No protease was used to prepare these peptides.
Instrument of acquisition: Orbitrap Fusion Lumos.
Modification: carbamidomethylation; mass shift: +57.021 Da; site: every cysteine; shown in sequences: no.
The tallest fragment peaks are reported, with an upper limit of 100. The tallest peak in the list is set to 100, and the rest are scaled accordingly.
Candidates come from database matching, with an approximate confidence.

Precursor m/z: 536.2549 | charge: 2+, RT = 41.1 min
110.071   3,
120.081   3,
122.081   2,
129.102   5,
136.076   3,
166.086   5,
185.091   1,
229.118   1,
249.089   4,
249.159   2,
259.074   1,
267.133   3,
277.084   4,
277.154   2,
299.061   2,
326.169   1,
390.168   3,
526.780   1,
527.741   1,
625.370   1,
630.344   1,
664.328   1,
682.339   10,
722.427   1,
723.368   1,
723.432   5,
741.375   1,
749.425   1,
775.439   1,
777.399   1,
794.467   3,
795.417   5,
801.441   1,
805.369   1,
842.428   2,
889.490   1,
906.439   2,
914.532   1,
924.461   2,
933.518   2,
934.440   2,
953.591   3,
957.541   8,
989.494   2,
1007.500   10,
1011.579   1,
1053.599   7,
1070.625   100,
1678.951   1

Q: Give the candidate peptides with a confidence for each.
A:
- M(ox)EIGKTETF - firm, 99%

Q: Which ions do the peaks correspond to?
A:
682.339,y6
166.086,y1
795.417,y7
277.084,b2
249.089,a2
267.133,y2
390.168,b3
120.081,Imm-F
924.461,y8
842.428,b8-CH4SO
741.375,b7-CH4SO
805.369,b7
664.328,y6-H2O
259.074,b2-H2O
527.741,prec-NH3²⁺
326.169,b3-CH4SO

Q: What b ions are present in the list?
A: b2, b3 and b7.

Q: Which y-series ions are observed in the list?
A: y1, y2, y6, y7 and y8.

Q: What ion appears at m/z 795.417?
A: Identity of m/z 795.417: y7 - the last 7 residues (IGKTETF), charge 1+.